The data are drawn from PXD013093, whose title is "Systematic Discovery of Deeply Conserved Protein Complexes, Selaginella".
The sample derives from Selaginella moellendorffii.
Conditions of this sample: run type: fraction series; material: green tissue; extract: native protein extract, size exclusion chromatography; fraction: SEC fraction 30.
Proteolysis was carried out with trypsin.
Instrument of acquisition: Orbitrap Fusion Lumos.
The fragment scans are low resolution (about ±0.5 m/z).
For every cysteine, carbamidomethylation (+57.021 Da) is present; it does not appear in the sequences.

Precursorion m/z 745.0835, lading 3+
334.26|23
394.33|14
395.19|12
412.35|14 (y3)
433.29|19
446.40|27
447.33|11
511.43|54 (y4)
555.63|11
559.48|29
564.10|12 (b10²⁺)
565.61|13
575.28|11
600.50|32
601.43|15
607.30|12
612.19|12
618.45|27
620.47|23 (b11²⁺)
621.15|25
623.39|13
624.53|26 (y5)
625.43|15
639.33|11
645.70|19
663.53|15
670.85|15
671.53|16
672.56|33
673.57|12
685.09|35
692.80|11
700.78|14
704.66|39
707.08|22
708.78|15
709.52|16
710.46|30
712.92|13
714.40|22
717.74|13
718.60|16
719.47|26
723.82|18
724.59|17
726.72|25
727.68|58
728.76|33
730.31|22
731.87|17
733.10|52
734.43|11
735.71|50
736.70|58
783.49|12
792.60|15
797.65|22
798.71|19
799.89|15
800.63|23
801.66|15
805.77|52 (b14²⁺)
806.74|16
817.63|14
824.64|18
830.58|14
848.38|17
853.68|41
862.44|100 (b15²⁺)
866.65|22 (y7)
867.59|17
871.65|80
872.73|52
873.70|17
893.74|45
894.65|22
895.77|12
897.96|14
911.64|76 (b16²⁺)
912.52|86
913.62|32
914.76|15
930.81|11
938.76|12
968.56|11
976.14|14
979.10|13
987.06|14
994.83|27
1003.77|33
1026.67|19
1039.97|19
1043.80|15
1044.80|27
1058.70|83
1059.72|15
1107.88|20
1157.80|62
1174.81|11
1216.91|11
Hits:
1. KPIPSIYNNVLQELLVQQH - 99%
Mods: none
Chemical formula: C102H165N27O29
Monoisotopic mass: 2232.2267 Da
Error: +0.9 ppm
Protein's organism: Selaginella moellendorffii
Cleavage: one end was not made by the enzyme